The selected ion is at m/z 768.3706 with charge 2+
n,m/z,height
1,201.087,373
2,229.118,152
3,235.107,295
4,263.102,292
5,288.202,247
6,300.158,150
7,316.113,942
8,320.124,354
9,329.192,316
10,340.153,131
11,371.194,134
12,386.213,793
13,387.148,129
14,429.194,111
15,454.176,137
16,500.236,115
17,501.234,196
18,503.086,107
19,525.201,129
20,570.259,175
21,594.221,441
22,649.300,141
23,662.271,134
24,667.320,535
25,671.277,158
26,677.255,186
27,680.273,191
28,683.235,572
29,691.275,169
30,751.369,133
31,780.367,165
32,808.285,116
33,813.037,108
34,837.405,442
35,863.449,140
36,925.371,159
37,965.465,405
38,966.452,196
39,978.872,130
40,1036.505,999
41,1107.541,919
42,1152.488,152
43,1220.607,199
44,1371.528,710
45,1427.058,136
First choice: AEDLAAQYEQELR (prob. 99%)
Error: +0.2 ppm | Cleavages seen: 7 of 12 | From protein: ATP synthase subunit b' (atpF2, B1XHZ1) | Location: 75-87 | Observed mass: 1534.727 Da
Peaks accounted for: 201.087 b2 | 288.202 y2 | 316.113 b3 | 371.194 internal QEL | 387.148 internal EQE | 429.194 b4 | 500.236 b5 | 837.405 y6 | 965.465 y7 | 1036.505 y8 | 1107.541 y9

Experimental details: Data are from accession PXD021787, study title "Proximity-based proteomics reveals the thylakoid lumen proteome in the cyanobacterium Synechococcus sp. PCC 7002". Organisms in this study: Synechococcus sp. and Picosynechococcus sp. PCC 7002. APEX2 proximity labelling was used to map the thylakoid lumen proteome of the cyanobacterium Synechococcus sp. PCC 7002. Biotinylated proteins from cells expressing lumen-targeted PsbU-APEX2 were compared with those from cells expressing cytoplasmic GFP-APEX2 (two independent samples each) by label-free proteomics. Conditions of this sample: strain: PCC 7002; material: cells; medium: A+ medium, 37 °C, continuous light; treatment: biotin-phenol 2.5 mM 30 min then H2O2 10 mM 1 min (APEX2 labelling); extract: streptavidin enrichment of biotinylated proteins, on-bead trypsin digest. Peptides were produced with trypsin as the protease. The mass spectrometer was Q Exactive HF-X. Peaks come from MaxQuant's processed lists, in which most multiply charged fragments are given as 1+.